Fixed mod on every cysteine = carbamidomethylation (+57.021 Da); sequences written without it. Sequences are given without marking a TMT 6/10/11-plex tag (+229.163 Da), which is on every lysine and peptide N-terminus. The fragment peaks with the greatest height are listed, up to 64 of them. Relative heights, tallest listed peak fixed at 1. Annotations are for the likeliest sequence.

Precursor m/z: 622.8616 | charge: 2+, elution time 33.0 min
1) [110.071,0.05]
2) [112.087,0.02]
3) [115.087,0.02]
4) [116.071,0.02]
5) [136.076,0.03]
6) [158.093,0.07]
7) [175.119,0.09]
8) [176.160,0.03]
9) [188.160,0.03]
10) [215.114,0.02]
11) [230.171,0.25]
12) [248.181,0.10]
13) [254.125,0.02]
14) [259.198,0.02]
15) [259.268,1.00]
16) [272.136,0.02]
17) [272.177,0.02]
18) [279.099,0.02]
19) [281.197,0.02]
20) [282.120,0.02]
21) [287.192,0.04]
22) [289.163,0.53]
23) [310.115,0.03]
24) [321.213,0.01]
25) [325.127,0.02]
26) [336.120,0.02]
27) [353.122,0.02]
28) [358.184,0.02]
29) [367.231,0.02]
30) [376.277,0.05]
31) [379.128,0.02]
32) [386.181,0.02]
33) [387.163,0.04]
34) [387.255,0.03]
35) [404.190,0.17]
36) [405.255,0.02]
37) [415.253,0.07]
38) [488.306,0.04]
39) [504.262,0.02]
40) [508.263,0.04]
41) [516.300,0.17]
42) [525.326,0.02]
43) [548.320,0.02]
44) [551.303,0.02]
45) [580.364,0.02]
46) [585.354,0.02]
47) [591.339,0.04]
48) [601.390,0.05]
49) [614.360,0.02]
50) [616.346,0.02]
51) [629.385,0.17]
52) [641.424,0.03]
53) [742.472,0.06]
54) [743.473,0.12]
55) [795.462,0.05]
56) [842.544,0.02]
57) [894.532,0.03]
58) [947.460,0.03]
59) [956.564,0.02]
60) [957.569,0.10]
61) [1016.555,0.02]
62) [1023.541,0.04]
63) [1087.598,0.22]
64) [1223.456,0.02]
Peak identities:
y1 175.12
y3 289.16
y4 404.19
y6 616.35
b1 287.19
b2 415.25
b3 516.30
b4 629.39
b5 742.47
b7 956.56
y1-NH3 158.09
y2-NH3 215.11
y3-NH3 272.14
y4-H2O 386.18
y4-NH3 387.16
a1 259.20
a2 387.26
a3 488.31
a4 601.39
imm R-NH3 112.09
tag ion 230.17
Putative peptide: GQTIIVDGGR (0.99)
Modifications: only the fixed ones
Chemical formula: C50[13C]4H94N15[15N]O17
Calculated monoisotopic mass: 1243.7087 Da
Matched intensity: 43%
Protein's organism: Bacillus subtilis
Order not shown by the fragments: none

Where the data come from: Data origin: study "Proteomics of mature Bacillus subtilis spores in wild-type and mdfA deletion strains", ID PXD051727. Species sampled: Bacillus subtilis PY79. Sample conditions: strain: PY79; material: mature spores; extract: high pH reversed-phase peptide fraction; fraction: 3. Proteins were cut into peptides with trypsin. MS used: Orbitrap Fusion.